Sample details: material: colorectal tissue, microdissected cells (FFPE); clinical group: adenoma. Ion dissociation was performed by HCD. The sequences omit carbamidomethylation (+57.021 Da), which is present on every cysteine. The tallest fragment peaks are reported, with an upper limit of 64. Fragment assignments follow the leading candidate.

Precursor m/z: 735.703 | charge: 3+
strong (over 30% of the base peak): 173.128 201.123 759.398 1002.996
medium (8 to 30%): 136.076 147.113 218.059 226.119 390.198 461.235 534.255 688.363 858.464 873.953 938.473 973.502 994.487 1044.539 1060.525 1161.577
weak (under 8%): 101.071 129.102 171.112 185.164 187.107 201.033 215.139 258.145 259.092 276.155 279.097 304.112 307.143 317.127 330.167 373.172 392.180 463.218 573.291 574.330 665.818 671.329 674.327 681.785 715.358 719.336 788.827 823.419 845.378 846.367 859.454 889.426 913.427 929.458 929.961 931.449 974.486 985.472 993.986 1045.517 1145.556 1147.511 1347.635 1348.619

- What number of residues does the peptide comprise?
  Residues: 20.

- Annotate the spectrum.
  a2 (173.13), y18(2+) (1003.00), y7 (759.40), b2 (201.12), y4 (461.24), y6 (688.36), y16(2+) (873.95), y3 (390.20), y17(2+) (938.47), y18-NH3(2+) (994.49), y8 (858.46), b9 (1044.54), y10 (1060.53), y1 (147.11), y9 (973.50), y11 (1161.58), y1-H2O (129.10), b8 (931.45), b3 (330.17), internal TSD (304.11), b12(2+) (674.33), y18-H2O(2+) (993.99), b12 (1347.64), y2 (276.16), y15(2+) (823.42), y17-NH3(2+) (929.96), y2-H2O (258.15), b10(2+) (573.29), internal EE (259.09), b8-H2O (913.43), y17-H2O(2+) (929.46), y3-NH3 (373.17), internal TL (215.14), internal VA (171.11), y6-NH3 (671.33)

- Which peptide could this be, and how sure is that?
  1) SLEETNRTLTSDVANLANEK - near certain

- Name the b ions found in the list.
  b2, b3, b8, b9, b10 and b12.

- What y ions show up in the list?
  y1, y2, y3, y4, y6, y7, y8, y9, y10, y11, y15, y16, y17 and y18.

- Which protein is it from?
  Rho-associated protein kinase 2 (ROCK2, O75116), residues 970 to 989.